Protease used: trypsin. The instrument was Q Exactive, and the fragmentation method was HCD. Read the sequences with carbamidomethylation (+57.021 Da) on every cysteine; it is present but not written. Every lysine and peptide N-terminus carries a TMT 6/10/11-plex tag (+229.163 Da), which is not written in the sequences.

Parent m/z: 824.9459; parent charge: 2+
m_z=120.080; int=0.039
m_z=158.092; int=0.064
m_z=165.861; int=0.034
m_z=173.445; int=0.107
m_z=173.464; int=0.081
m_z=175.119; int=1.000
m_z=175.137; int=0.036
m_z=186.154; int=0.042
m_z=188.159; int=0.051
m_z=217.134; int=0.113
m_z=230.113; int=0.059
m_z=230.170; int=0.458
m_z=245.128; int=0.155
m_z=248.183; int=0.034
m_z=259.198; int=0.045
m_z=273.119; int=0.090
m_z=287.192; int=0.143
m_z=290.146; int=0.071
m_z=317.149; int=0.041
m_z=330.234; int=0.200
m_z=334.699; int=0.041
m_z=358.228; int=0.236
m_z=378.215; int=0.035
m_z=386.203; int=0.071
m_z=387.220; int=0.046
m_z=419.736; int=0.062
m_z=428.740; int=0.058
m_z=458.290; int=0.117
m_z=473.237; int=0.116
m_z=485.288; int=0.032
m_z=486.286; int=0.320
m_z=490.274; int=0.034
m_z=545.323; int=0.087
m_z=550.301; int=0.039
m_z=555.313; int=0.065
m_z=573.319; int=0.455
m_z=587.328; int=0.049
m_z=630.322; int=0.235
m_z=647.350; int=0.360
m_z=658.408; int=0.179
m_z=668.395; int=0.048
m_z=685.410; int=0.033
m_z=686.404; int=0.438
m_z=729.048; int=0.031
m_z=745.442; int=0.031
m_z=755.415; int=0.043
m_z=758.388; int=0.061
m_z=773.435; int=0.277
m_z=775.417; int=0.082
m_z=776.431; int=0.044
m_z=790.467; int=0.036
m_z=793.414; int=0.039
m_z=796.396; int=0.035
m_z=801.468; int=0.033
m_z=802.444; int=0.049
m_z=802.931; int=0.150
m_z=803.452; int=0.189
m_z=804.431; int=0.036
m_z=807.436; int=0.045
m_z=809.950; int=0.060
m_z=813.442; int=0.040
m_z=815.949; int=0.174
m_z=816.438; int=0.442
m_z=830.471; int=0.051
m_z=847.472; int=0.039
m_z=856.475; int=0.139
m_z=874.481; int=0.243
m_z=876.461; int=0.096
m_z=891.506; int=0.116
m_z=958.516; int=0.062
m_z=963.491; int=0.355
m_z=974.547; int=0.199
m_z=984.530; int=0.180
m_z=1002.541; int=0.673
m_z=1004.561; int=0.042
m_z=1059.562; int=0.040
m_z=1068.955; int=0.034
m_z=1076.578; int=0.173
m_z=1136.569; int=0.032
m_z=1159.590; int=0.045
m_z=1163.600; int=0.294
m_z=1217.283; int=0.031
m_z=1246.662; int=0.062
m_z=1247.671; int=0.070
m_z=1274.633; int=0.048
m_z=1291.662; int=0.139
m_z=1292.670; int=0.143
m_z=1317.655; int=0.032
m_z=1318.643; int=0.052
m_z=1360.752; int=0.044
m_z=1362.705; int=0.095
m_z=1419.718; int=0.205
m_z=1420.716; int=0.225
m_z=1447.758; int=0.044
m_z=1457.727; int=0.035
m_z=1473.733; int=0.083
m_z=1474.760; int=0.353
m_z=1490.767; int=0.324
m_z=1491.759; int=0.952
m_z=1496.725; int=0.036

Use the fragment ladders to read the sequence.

The precursor, m/z 824.9459 with charge state 2+, has neutral mass 1647.877 Da.

Reading from the C-terminal end, the y series starts at water plus a proton (19.018):
y1 175.119: +156.101 = R
y2 290.146: +115.027 = D
y4 550.301: +260.155 = tentatively F + L/I, order unknown
y5 647.350: +97.049 = P
y6 775.417: +128.067 = Q
y7 876.461: +101.044 = T
y8 963.491: +87.030 = S
y9 1076.578: +113.087 = L/I
y10 1163.600: +87.022 = S
y11 1291.662: +128.062 = Q
y12 1362.705: +71.043 = A
MH+ exceeds the last y ion by 286.18, corresponding to G with the terminal +229.16

In the b series, reading runs from the N-terminus and begins at a proton (1.007):
b1 287.192: +286.185 = G with the terminal +229.16
b2 358.228: +71.036 = A
b3 486.286: +128.058 = Q
b4 573.319: +87.033 = S
b5 686.404: +113.085 = L/I
b6 773.435: +87.031 = S
b7 874.481: +101.046 = T
b8 1002.541: +128.060 = Q
b10 1246.662: +244.121 = tentatively F + P, or L/I + M, order unknown
b12 1474.760: +228.098 = tentatively D + L/I, or E + V, or M + P, or N + N, order unknown
(MH+ - H2O) less the final b ion: 156.11 = R

Joining the ladders at b 1246.662 and y 550.301: 147.07 = F
Joining the ladders at b 1246.662 and y 290.146: 113.08 = L/I

The peptide assignment is GAQSISTQPFLDR, for which the calculated mass is 1647.878 Da. These steps cannot tell L from I.

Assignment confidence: confident
Assigned peaks:
F immonium	120.080
y1-17	158.092
y1	175.119
internal PF-28	217.134
internal TQ	230.113
intact tag	230.170
internal PF	245.128
a1	259.198
y2-17	273.119
b1	287.192
y2	290.146
a2	330.234
b2	358.228
y3-17	386.203
a3	458.290
internal PFLD	473.237
b3	486.286
a4	545.323
y4	550.301
b4-18	555.313
b4	573.319
y5-17	630.322
y5	647.350
a5	658.408
b5-18	668.395
b5	686.404
a6	745.442
y6-17	758.388
b6	773.435
y6	775.417
parent-17^2	816.438
b7-18	856.475
b7	874.481
y7	876.461
y8	963.491
a8	974.547
b8-18	984.530
b8	1002.541
y9	1076.578
y10	1163.600
b10	1246.662
b10 iso1	1247.671
y11-17	1274.633
y11	1291.662
y11 iso1	1292.670
y12	1362.705
b12	1474.760